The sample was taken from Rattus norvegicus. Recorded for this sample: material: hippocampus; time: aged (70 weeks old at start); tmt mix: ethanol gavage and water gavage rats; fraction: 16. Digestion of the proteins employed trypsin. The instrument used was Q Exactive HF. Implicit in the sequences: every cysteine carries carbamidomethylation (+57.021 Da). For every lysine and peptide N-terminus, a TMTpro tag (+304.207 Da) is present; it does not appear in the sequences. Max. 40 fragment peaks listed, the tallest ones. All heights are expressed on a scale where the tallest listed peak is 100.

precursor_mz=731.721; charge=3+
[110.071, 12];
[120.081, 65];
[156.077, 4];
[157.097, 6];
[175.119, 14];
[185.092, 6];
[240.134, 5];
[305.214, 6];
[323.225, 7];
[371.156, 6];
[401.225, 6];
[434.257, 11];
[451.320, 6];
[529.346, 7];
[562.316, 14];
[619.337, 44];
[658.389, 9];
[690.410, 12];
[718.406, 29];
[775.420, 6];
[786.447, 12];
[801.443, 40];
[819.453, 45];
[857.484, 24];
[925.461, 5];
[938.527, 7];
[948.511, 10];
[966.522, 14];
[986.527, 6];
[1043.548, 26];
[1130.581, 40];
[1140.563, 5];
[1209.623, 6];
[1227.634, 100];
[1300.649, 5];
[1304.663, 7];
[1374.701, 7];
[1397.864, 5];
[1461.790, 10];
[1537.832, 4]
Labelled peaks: {"120.081": "imm(F)", "157.097": "internal-GV", "175.119": "y1", "185.092": "internal-PS", "305.214": "intact tag", "371.156": "internal-PSGE", "434.257": "b1", "529.346": "y4", "562.316": "b2", "619.337": "b3", "658.389": "y5", "690.410": "a4", "718.406": "b4", "786.447": "y6", "801.443": "b5-H2O", "819.453": "b5", "857.484": "y7", "938.527": "a6", "948.511": "b6-H2O", "966.522": "b6", "986.527": "y8", "1043.548": "y9", "1130.581": "y10", "1209.623": "y11-H2O", "1227.634": "y11", "1374.701": "y12"}
Suggested sequence: EQGVTFPSGEAQEQLIR
ID confidence: 99%
Modifications: only the fixed ones | Bond coverage: 14 of 16 | From protein: Fatty acid synthase (Fasn, P12785) | Position in protein: 258-274 | Protein's organism: Rattus norvegicus